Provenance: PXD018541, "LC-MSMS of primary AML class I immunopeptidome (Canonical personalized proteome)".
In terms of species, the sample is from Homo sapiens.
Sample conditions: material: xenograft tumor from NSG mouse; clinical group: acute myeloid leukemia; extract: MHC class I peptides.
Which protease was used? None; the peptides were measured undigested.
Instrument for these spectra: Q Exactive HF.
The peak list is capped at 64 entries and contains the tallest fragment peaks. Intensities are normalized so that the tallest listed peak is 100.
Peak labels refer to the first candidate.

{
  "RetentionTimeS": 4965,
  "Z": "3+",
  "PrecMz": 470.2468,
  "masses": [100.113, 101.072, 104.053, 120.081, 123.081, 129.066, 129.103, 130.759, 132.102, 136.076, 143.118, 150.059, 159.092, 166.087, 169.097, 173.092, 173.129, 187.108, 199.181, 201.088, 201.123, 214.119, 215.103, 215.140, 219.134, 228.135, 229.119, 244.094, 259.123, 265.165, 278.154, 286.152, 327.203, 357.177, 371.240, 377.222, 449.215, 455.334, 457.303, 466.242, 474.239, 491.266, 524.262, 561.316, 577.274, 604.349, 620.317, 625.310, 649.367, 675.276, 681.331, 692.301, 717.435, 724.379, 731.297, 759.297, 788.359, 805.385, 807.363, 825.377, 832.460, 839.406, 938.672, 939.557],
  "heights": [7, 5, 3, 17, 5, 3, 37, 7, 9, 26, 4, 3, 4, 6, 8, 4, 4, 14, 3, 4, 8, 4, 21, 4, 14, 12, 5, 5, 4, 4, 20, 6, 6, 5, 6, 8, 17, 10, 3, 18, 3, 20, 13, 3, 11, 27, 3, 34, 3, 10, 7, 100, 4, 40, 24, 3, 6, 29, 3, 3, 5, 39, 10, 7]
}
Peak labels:
150.059 y1
278.154 y2
377.222 y3
491.266 y4
604.349 y5
717.435 y6
832.460 y7
286.152 b2
449.215 b3
577.274 b4
692.301 b5
805.385 b6
474.239 y4-17
675.276 b5-17
788.359 b6-17
327.203 int LNV
357.177 int QDL
101.072 imm Q
104.053 imm M
136.076 imm Y
Candidate: REYQDLLNVKM
Posterior probability: 0.99
Modified residues: none
Molecular formula: C61H101N17O19S
Theoretical neutral mass: 1407.7180 Da
Error: +0.4 ppm
Explained intensity: 41%
Bond coverage: 9 of 10
Neutral mass: 1407.719 Da
Order taken from the database: R1-E2